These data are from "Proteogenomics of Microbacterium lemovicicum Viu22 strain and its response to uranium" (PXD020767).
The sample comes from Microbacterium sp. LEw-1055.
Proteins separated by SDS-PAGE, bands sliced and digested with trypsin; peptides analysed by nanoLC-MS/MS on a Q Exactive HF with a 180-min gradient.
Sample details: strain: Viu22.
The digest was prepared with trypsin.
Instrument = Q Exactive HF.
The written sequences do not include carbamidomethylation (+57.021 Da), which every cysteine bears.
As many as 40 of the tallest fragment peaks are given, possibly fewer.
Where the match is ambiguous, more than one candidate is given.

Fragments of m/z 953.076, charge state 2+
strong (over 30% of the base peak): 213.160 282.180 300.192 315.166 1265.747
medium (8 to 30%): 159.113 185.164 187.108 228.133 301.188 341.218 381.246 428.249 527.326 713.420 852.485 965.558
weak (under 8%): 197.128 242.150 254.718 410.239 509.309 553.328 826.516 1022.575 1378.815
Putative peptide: VISVQIPVDKIGELIGPK, probability 0.90
Elemental formula: C88H153N21O25
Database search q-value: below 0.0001
Observed mass: 1904.137 Da
Residues the ladder does not order: V1-I2, V4-I6, P7-I11, G12-I15, G16-K18
Matched peaks:
ion	m/z
int SV-CO	159.113
a2	185.164
int SV	187.108
int PV	197.128
b2	213.160
int VQ	228.133
int QI	242.150
b3-H2O	282.180
b3	300.192
y3	301.188
int SVQ	315.166
int VQI	341.218
b4-H2O	381.246
int ISVQ	428.249
b5-H2O	509.309
y7	713.420
y12	1265.747